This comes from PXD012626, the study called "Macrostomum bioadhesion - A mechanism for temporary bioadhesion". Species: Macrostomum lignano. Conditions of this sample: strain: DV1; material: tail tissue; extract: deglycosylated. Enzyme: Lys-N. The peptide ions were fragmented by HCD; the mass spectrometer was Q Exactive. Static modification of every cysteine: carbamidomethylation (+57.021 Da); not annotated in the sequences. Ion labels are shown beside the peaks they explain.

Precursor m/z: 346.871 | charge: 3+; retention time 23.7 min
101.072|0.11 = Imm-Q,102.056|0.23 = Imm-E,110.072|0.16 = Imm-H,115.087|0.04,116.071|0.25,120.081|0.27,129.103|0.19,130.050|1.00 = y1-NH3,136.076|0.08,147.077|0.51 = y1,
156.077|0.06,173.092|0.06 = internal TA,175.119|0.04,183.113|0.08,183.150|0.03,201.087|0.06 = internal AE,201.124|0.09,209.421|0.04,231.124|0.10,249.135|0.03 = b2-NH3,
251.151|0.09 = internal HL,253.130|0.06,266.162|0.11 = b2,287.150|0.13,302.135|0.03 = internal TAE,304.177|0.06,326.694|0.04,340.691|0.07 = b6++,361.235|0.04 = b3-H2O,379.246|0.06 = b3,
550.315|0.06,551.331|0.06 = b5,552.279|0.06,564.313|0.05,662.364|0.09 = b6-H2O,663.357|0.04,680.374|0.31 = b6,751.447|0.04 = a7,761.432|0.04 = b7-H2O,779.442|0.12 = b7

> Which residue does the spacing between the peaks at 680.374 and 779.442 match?
The residue mass of valine (V) is 99.068, which matches the gap of 99.068.

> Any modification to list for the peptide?
Negative.

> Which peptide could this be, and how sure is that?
{"KHLTAEVLQ": "near certain"}

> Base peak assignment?
m/z 130.050 = y1-NH3; the last residue (Q), charge 1+ after loss of ammonia.

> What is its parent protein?
Arginine kinase (A0A1I8I065), residues 39 to 47 (other genes whose proteins hold it: 3).

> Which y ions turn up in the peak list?
y1.

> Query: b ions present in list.
b2, b3, b5, b6 and b7.